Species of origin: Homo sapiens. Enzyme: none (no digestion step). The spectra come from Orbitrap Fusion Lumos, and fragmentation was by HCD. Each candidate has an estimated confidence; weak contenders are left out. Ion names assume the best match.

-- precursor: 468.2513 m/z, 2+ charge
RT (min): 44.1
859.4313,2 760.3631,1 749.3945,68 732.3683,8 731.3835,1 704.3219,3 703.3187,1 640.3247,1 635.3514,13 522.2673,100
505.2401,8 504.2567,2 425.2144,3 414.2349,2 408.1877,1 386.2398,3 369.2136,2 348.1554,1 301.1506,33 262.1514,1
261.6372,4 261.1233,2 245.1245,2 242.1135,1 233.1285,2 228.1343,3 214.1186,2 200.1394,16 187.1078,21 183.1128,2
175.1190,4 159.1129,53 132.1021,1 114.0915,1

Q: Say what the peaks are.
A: 175.1190 (y1 +R) | 262.1514 (y2 +S) | 425.2144 (y3 +Y) | 522.2673 (y4 +P) | 261.6372 (y4++) | 635.3514 (y5 +I) | 749.3945 (y6 +N) | 187.1078 (b2 +SV) | 301.1506 (b3 +N) | 414.2349 (b4 +I) | 245.1245 (y2-NH3) | 408.1877 (y3-NH3) | 504.2567 (y4-H2O) | 505.2401 (y4-NH3) | 731.3835 (y6-H2O) | 732.3683 (y6-NH3) | 159.1129 (a2) | 386.2398 (a4) | 200.1394 (int(NI-CO)) | 214.1186 (int(VN)) | 228.1343 (int(NI)) | 233.1285 (int(PY-CO)) | 261.1233 (int(PY)) | 348.1554 (int(PYS))

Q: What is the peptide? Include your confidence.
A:
1. SVNIPYSR 0.99

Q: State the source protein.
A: Aldehyde oxidase (AOX1, Q06278), residues 413 to 420.

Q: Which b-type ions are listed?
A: b2, b3 and b4.

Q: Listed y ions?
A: y1, y2, y3, y4, y5 and y6.